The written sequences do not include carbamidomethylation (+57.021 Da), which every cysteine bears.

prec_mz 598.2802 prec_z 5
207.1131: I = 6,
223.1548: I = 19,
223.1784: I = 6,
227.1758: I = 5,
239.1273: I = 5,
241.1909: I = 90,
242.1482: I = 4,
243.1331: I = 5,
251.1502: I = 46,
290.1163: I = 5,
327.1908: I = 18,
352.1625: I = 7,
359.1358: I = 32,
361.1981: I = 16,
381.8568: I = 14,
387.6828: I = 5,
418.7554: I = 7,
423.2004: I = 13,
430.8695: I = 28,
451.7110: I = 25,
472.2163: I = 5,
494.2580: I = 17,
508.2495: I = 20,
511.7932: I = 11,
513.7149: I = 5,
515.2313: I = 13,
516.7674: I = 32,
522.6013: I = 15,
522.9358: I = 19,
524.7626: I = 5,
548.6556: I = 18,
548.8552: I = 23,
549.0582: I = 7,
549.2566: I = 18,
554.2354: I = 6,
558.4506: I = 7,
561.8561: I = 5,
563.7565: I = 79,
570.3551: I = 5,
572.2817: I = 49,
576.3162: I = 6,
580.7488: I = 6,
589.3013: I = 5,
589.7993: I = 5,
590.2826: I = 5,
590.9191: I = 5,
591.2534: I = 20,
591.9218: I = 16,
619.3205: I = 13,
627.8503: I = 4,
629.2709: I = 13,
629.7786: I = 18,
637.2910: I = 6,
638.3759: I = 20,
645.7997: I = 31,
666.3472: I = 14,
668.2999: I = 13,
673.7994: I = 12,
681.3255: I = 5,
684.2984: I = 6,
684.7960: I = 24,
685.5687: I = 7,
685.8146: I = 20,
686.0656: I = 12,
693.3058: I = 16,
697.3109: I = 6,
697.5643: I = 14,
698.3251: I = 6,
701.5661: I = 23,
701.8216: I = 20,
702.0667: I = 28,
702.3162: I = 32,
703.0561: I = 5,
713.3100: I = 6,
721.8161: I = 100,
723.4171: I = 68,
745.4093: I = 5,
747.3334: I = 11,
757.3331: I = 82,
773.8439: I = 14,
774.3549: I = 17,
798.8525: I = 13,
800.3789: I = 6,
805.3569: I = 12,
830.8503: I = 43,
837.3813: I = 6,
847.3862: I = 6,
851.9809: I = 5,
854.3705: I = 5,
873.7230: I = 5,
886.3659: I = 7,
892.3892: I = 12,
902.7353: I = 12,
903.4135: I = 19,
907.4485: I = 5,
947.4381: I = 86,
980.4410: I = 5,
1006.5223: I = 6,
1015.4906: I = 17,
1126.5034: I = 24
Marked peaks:
  668.30 y(5)
  805.36 y(6) +H
  892.39 y(7) +S
  515.23 y(8)++ +H
  1126.50 y(9) +P
  563.76 y(9)++
  629.27 y(10)++ +M
  693.31 y(11)++ +Q
  721.82 y(12)++ +G
  757.33 y(13)++ +A
  830.85 y(14)++ +M(ox)
  554.24 y(14)+++
  873.72 y(23)+++
  902.74 y(24)+++ +S
  684.30 y(11)-H2O++
  684.80 y(11)-NH3++
  798.85 y(14)-CH4SO++
  886.37 y(15)-NH3++
  242.15 internal AGL
  629.78 y(10)++ isotope
Proposed peptides:
* LAPSFSFHAAGLQM(ox)AGQMPHSHQYSDR [90%]
Formula: C130H191N39O39S2; Monoisotopic mass: 2986.3603 Da; Precursor mass error: +1.5 ppm; Residues the ladder does not order: L1-P3, F5-Q13, Q23-R27

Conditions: The sample was prepared from Homo sapiens. The sample: strain: U2OS; extract: His10-SUMO-2 conjugate purification (denaturing). The protein sample was treated with trypsin for digestion. Precursors were fragmented using HCD.